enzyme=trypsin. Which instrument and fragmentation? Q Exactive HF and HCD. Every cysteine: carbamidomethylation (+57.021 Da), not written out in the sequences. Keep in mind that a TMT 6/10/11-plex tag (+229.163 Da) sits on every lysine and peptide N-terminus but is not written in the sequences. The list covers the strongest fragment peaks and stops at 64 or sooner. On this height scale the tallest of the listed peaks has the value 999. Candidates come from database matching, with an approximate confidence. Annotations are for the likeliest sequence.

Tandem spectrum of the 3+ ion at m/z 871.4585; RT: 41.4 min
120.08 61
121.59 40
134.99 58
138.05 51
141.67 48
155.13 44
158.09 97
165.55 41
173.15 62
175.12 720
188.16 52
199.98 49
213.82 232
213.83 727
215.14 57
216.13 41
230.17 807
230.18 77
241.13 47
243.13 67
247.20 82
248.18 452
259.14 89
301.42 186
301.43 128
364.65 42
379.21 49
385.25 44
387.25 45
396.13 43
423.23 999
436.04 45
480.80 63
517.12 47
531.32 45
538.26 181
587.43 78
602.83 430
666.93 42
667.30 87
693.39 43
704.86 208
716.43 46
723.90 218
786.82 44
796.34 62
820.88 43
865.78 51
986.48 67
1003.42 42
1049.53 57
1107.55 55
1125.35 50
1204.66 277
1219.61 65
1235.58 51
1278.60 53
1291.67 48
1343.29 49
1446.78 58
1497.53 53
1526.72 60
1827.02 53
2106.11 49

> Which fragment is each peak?
y1 +R: 175.12
y3 +FT: 423.23
y4 +D: 538.26
y5 +E: 667.30
y6 +E: 796.34
y11(2+): 704.86
b1 +K: 587.43
b3(2+) +GE: 387.25
b7: 1204.66
b7(2+): 602.83
b9 +IE: 1446.78
b9(2+): 723.90
y1-NH3: 158.09
y2-NH3: 259.14
y10-NH3: 1278.60
prec-NH3(3+): 865.78
int(IT): 215.14
int(IE): 243.13
immonium F: 120.08
intact tag: 230.17

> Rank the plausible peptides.
KGESQTDIEITREEDFTR
Estimated probability: 0.99
Not ruled out: nothing close

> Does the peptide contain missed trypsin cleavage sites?
2 (after K1 and R12).